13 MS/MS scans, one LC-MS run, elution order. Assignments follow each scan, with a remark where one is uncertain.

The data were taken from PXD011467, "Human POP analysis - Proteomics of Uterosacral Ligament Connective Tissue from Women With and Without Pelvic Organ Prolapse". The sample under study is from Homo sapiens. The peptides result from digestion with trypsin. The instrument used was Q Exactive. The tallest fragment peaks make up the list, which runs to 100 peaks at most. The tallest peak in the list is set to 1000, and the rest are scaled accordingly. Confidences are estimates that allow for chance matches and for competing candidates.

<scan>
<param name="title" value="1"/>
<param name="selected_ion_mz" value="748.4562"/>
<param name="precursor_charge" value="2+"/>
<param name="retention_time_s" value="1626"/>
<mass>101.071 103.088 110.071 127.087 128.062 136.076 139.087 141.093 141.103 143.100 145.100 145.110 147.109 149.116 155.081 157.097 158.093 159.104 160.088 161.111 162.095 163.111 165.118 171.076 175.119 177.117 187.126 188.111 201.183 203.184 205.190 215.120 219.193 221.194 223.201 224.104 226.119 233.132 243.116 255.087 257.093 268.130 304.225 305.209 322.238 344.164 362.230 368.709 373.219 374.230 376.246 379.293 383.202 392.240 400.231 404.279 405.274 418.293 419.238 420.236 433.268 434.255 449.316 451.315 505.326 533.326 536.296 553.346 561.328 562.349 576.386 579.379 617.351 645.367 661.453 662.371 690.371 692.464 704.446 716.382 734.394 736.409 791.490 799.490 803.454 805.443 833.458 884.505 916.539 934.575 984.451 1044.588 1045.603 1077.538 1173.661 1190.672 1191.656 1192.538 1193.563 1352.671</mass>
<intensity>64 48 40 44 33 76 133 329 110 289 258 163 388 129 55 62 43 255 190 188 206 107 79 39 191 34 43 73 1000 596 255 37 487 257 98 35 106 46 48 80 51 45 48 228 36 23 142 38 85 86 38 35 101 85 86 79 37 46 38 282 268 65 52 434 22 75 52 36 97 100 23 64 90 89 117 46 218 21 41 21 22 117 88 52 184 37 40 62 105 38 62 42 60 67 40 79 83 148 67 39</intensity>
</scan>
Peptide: [+304.2054]-QQELIQK[+304.2054] with an M+1 precursor - 98%
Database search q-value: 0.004
Protein's organism: Homo sapiens
Fragment assignments:
451.315 → y1
579.379 → y2
692.464 → y3
934.575 → y5
433.268 → b1
561.328 → b2
690.371 → b3
803.454 → b4
916.539 → b5
1044.588 → b6
562.349 → y2-NH3
1045.603 → y6-NH3
405.274 → a1
533.326 → a2
662.371 → a3
101.071 → immonium Q

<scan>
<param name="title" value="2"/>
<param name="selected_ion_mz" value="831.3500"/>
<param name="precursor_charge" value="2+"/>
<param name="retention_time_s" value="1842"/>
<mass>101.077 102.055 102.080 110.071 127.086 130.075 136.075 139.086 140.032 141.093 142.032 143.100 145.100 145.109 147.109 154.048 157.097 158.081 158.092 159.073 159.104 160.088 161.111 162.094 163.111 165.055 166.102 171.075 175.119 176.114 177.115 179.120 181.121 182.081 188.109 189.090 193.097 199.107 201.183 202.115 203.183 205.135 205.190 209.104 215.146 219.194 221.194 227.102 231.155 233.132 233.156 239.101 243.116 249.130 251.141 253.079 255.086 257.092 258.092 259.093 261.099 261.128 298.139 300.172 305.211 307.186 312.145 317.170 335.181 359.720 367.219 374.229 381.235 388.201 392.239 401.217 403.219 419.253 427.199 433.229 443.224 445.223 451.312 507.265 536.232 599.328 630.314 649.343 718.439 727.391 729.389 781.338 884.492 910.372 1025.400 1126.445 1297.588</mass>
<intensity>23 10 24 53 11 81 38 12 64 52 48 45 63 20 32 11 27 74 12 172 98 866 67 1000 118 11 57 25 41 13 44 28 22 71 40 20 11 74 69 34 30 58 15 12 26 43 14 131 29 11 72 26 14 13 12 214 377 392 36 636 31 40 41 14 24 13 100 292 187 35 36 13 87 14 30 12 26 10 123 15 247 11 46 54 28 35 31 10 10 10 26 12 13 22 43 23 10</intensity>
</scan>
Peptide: [+304.2054]-SDNC[+57.0215]EDTPEAGY - 75%
Fragment assignments:
182.081 → y1
239.101 → y2
536.232 → y5
392.239 → b1
507.265 → b2
781.338 → b4
910.372 → b5
1025.400 → b6
1126.445 → b7
136.075 → immonium Y
305.211 → cleaved tag

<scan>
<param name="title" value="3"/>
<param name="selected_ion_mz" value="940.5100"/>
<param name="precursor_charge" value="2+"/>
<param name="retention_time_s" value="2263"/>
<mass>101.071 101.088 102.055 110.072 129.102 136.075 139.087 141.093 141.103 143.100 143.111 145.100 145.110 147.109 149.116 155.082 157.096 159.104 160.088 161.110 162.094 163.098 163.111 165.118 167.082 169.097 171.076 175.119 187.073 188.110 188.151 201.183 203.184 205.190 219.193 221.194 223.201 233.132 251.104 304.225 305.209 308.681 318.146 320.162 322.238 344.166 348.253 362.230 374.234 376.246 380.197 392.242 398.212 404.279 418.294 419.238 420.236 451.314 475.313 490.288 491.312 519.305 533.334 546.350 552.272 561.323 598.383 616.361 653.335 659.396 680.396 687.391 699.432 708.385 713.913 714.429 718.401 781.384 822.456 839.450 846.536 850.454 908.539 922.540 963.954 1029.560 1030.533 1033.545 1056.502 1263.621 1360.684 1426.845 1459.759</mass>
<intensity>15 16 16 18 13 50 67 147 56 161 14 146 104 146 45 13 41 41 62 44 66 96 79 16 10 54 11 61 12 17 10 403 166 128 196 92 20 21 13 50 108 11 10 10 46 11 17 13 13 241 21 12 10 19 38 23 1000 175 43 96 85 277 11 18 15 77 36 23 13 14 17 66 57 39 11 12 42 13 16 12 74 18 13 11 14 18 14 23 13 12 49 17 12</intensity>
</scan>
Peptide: [+304.2054]-DVPAYSQDTFK[+304.2054] with an M+1 precursor - 99%
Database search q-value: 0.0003
Protein's organism: Homo sapiens
Fragment assignments:
451.314 → y1
598.383 → y2
699.432 → y3
1360.684 → y9
1459.759 → y10
420.236 → b1
519.305 → b2
616.361 → b3
687.391 → b4
850.454 → b5
1263.621 → b9-H2O
392.242 → a1
491.312 → a2
659.396 → a4
822.456 → a5
101.071 → immonium Q
136.075 → immonium Y
305.209 → cleaved tag

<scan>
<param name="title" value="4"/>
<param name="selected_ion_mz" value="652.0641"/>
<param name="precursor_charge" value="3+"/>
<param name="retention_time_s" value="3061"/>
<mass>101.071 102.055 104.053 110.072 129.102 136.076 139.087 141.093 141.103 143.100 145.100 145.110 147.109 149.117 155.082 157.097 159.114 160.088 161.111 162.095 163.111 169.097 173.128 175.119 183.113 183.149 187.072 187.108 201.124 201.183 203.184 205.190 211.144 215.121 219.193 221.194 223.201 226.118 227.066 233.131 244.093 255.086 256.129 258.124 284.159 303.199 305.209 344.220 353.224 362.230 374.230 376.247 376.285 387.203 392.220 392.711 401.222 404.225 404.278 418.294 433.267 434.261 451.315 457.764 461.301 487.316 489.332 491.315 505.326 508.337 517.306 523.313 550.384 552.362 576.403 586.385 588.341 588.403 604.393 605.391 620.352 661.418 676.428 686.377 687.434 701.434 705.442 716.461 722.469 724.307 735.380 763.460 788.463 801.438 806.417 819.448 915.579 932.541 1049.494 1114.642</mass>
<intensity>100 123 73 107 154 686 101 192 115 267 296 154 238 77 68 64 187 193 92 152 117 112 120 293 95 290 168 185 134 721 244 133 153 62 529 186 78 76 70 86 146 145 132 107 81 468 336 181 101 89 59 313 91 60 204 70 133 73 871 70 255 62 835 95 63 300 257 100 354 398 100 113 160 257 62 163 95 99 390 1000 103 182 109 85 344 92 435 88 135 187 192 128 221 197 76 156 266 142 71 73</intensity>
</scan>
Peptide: [+304.2054]-GAPTTSLISVAVTK[+304.2054] with an M+1 precursor - 80%
Fragment assignments:
451.315 → y1
552.362 → y2
722.469 → y4
362.230 → b1
433.267 → b2
819.448 → b6
932.541 → b7
705.442 → y4-NH3
353.224 → y4-NH3++
801.438 → b6-H2O
1114.642 → b9-H2O
305.209 → cleaved tag

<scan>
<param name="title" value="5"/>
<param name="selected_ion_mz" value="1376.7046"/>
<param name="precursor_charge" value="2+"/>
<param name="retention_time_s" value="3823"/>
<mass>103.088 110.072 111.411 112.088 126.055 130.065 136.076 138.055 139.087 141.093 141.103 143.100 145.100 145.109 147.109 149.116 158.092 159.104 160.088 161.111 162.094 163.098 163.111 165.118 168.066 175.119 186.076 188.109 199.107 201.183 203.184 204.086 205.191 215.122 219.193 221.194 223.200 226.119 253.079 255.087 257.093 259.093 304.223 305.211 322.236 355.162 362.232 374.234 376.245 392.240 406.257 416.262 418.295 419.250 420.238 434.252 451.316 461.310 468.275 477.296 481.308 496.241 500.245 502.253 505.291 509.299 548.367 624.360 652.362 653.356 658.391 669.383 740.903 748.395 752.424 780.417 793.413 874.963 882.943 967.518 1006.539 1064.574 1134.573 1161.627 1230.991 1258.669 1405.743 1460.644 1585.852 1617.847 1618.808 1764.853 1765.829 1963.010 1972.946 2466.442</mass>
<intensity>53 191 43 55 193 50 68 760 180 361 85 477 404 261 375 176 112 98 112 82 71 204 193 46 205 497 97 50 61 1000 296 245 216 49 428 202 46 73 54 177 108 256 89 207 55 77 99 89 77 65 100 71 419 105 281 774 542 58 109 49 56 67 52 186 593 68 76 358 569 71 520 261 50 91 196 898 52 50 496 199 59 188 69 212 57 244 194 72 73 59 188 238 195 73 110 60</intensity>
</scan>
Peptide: [+304.2054]-EAFQPQEPDFPPPPPDLEQLR with an M+1 precursor - 99%
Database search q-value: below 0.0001
Protein's organism: Homo sapiens
Fragment assignments:
175.119 → y1
416.262 → y3
658.391 → y5
967.518 → y8
1064.574 → y9
1161.627 → y10
1258.669 → y11
1405.743 → y12
434.252 → b1
505.291 → b2
652.362 → b3
780.417 → b4
1134.573 → b7
158.092 → y1-NH3
406.257 → a1
477.296 → a2
624.360 → a3
752.424 → a4
355.162 → internal PQE
112.088 → immonium R-NH3
305.211 → cleaved tag

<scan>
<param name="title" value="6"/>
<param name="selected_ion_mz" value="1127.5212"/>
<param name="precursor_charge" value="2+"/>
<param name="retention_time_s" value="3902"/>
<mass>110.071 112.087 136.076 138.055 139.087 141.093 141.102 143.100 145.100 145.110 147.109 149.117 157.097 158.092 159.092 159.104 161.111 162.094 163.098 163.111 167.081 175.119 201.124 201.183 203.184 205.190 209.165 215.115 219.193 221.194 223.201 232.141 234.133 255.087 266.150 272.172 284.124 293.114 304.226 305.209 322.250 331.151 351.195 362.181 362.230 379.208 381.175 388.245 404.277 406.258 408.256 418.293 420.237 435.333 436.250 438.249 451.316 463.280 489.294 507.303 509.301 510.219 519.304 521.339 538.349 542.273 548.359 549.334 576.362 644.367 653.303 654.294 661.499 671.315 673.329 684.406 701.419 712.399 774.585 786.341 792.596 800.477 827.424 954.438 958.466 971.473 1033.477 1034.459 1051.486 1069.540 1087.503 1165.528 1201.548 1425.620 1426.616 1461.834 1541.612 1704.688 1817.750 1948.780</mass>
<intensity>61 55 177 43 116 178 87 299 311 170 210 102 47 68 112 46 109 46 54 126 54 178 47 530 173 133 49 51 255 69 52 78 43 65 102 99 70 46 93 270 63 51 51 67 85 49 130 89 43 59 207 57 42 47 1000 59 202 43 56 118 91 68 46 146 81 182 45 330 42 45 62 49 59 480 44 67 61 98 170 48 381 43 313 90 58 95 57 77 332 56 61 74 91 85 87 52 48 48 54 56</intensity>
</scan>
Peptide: [+304.2054]-MLYDMENPPADEYFGR with an M+2 precursor - 99%
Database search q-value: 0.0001
Protein's organism: Homo sapiens
Fragment assignments:
175.119 → y1
232.141 → y2
379.208 → y3
542.273 → y4
671.315 → y5
786.341 → y6
954.438 → y8
1051.486 → y9
1165.528 → y10
1425.620 → y12
436.250 → b1
549.334 → b2
712.399 → b3
827.424 → b4
958.466 → b5
1087.503 → b6
1201.548 → b7
158.092 → y1-NH3
215.115 → y2-NH3
362.181 → y3-NH3
653.303 → y5-H2O
654.294 → y5-NH3
1033.477 → y9-H2O
1034.459 → y9-NH3
408.256 → a1
521.339 → a2
684.406 → a3
266.150 → internal PPA
284.124 → internal PAD
381.175 → internal PPAD
510.219 → internal PPADE
112.087 → immonium R-NH3
136.076 → immonium Y
1426.616 → y12 iso1

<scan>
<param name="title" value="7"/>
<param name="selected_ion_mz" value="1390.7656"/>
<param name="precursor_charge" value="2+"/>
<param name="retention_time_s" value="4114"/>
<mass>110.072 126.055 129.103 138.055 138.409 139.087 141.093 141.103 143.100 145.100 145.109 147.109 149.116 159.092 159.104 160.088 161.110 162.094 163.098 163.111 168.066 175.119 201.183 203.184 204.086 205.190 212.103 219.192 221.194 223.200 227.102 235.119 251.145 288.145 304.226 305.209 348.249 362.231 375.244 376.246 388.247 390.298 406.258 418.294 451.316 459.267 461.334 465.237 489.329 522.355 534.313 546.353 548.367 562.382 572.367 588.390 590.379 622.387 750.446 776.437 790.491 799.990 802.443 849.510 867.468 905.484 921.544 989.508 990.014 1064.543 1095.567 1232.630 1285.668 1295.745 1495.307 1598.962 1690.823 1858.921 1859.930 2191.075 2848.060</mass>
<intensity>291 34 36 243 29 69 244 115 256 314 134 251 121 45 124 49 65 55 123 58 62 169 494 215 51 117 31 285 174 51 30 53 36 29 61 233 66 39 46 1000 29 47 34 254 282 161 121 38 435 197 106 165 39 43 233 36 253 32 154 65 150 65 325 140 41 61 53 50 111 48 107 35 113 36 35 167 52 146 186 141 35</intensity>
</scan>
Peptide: [+304.2054]-AITPPHPASQANIIFDITEGNLR with an M+1 precursor - 70%
Fragment assignments:
175.119 → y1
459.267 → y4
802.443 → y7
1064.543 → y9
1095.567 → y20++
376.246 → b1
489.329 → b2
590.379 → b3
921.544 → b6
989.508 → y18-H2O++
990.014 → y18-NH3++
572.367 → b3-H2O
348.249 → a1
461.334 → a2
562.382 → a3
110.072 → immonium H

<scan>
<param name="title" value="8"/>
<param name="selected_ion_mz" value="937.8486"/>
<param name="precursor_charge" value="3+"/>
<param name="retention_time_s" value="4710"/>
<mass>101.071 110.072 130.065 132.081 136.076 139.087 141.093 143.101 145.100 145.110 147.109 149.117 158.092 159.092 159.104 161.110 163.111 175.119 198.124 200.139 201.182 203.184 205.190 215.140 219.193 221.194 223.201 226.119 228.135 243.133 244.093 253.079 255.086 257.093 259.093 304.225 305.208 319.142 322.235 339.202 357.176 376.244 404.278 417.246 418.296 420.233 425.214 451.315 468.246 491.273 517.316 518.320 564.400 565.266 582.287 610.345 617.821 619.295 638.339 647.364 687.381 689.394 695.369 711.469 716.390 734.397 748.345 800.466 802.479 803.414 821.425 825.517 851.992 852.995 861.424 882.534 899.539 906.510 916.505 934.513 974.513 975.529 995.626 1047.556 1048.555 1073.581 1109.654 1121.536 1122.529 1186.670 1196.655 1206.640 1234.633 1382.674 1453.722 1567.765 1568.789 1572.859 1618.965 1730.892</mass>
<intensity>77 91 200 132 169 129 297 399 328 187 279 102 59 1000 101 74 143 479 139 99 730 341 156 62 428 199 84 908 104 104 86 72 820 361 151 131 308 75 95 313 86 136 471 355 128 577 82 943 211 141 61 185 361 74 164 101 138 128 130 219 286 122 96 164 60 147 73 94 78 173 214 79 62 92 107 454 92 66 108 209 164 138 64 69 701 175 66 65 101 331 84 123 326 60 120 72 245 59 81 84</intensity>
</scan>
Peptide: [+304.2054]-VNESSLNWPQLENIGNFIK[+304.2054] with an M+1 precursor - 98%
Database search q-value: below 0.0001
Protein's organism: Homo sapiens
Fragment assignments:
451.315 → y1
564.400 → y2
711.469 → y3
825.517 → y4
882.534 → y5
995.626 → y6
1109.654 → y7
404.278 → b1
518.320 → b2
647.364 → b3
734.397 → b4
821.425 → b5
934.513 → b6
1048.555 → b7
1234.633 → b8
1073.581 → y16-H2O++
716.390 → b4-H2O
803.414 → b5-H2O
916.505 → b6-H2O
1206.640 → a8
319.142 → internal GNF
339.202 → internal PQL
357.176 → internal LEN
468.246 → internal PQLE
582.287 → internal PQLEN
695.369 → internal PQLENI
101.071 → immonium Q
159.092 → immonium W

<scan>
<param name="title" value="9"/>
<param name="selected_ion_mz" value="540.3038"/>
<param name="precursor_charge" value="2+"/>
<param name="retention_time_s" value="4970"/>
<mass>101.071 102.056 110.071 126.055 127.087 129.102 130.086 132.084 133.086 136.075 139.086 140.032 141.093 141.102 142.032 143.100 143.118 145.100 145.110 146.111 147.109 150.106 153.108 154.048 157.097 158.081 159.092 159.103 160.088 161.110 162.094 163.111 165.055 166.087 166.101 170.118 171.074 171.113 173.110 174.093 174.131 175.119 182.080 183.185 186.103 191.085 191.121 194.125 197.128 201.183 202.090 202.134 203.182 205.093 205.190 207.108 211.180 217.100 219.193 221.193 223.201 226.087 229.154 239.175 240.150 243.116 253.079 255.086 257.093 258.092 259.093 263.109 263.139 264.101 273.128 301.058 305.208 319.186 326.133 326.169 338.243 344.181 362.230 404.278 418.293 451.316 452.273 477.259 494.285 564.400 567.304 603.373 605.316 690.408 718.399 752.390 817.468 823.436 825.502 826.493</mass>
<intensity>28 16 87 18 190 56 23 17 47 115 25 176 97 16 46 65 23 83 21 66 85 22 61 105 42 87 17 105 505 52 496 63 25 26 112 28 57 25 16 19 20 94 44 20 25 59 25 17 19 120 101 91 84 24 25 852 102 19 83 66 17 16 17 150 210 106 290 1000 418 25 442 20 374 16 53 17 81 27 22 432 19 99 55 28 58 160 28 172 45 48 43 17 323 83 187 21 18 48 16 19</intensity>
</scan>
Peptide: [+304.2054]-GDQLVPF - 50%
Fragment assignments:
166.087 → y1
263.139 → y2
362.230 → b1
477.259 → b2
605.316 → b3
718.399 → b4
817.468 → b5
690.408 → a4
101.071 → immonium Q

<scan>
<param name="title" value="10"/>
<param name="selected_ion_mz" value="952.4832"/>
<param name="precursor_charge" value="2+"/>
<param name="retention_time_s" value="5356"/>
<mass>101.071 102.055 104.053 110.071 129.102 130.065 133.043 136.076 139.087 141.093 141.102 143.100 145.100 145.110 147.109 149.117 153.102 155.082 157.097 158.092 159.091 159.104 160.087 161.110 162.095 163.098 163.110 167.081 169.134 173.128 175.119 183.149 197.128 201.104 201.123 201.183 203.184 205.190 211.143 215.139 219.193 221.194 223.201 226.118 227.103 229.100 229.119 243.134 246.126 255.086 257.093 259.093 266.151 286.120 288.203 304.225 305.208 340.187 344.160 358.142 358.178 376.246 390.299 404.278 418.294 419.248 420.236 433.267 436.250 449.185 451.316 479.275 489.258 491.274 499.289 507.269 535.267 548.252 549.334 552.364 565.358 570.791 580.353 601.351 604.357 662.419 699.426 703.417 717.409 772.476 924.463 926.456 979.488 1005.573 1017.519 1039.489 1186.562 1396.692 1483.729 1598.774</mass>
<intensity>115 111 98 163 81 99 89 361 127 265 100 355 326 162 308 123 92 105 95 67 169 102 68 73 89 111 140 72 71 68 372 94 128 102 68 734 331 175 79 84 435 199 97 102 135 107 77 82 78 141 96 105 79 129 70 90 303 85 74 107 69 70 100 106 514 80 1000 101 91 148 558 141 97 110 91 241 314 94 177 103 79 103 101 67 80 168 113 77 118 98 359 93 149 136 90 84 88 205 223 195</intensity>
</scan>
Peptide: [+304.2054]-DSPLFDFIESC[+57.0215]LR with an M+1 precursor - 99%
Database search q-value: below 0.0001
Protein's organism: Homo sapiens
Fragment assignments:
175.119 → y1
288.203 → y2
535.267 → y4
924.463 → y7
1039.489 → y8
1186.562 → y9
1396.692 → y11
1483.729 → y12
420.236 → b1
507.269 → b2
717.409 → b4
158.092 → y1-NH3
489.258 → b2-H2O
479.275 → a2
102.055 → immonium E
133.043 → immonium C(cam)

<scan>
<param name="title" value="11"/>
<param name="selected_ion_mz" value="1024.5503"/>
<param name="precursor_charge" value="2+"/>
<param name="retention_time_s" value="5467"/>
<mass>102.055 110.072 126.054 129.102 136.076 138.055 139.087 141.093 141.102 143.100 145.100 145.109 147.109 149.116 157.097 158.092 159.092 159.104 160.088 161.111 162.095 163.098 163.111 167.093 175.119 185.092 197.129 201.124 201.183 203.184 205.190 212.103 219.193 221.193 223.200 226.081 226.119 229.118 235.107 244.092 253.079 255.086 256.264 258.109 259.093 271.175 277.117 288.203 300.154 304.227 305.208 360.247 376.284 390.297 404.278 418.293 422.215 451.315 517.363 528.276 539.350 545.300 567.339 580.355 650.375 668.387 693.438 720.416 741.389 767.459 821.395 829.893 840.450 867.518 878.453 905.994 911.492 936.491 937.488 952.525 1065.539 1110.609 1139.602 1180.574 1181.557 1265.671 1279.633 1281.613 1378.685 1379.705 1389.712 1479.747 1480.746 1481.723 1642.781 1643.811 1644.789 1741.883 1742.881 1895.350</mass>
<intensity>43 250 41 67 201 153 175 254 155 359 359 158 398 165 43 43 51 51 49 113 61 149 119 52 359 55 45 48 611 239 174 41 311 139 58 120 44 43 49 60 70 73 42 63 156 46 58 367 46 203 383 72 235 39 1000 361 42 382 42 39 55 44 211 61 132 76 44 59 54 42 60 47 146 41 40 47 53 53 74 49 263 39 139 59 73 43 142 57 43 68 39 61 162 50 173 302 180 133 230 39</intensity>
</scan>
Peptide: [+304.2054]-VYTVVDEMFLAGEIR with an M+2 precursor - 99%
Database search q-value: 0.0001
Protein's organism: Homo sapiens
Fragment assignments:
175.119 → y1
288.203 → y2
545.300 → y5
936.491 → y8
1065.539 → y9
1180.574 → y10
1279.633 → y11
1378.685 → y12
1479.747 → y13
404.278 → b1
567.339 → b2
668.387 → b3
767.459 → b4
1110.609 → b7
158.092 → y1-NH3
271.175 → y2-NH3
528.276 → y5-NH3
650.375 → b3-H2O
376.284 → a1
539.350 → a2
258.109 → internal AGE
300.154 → internal GEI
102.055 → immonium E
136.076 → immonium Y
937.488 → y8 iso1
1480.746 → y13 iso1

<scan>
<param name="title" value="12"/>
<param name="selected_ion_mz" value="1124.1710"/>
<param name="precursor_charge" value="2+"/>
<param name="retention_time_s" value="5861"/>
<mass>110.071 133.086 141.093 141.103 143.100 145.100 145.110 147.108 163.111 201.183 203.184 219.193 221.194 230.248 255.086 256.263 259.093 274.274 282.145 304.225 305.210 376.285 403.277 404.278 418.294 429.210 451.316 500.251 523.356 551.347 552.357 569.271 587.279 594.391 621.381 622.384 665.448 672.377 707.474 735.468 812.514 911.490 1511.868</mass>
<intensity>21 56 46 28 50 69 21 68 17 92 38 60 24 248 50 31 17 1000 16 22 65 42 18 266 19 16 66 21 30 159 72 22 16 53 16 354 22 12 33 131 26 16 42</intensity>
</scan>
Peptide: [+304.2054]-VFAIPPSFASIFLTK[+304.2054] with an M+1 precursor - 99%
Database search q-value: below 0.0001
Fragment assignments:
451.316 → y1
552.357 → y2
665.448 → y3
812.514 → y4
1511.868 → y11
404.278 → b1
551.347 → b2
622.384 → b3
735.468 → b4
376.285 → a1
523.356 → a2
594.391 → a3
707.474 → a4
282.145 → internal PPS
429.210 → internal PPSF
500.251 → internal PPSFA
587.279 → internal PPSFAS
305.210 → cleaved tag

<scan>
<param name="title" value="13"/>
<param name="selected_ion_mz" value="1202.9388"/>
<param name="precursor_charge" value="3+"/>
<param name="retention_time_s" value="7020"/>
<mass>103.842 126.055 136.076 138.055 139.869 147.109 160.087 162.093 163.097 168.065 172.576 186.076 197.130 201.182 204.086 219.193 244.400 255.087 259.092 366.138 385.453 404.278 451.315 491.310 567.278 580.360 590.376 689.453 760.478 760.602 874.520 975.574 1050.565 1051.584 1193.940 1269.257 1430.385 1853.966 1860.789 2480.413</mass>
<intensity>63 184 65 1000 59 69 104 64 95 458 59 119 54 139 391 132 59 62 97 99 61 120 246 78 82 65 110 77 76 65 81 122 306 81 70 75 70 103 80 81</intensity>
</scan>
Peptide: [+304.2054]-VSVVANTPSGPVEAFDFDEYQPEMLEK[+304.2054] - 90%
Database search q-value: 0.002
Protein's organism: Homo sapiens
Fragment assignments:
451.315 → y1
580.360 → y2
1050.565 → y6
404.278 → b1
491.310 → b2
590.376 → b3
689.453 → b4
760.478 → b5
874.520 → b6
975.574 → b7
136.076 → immonium Y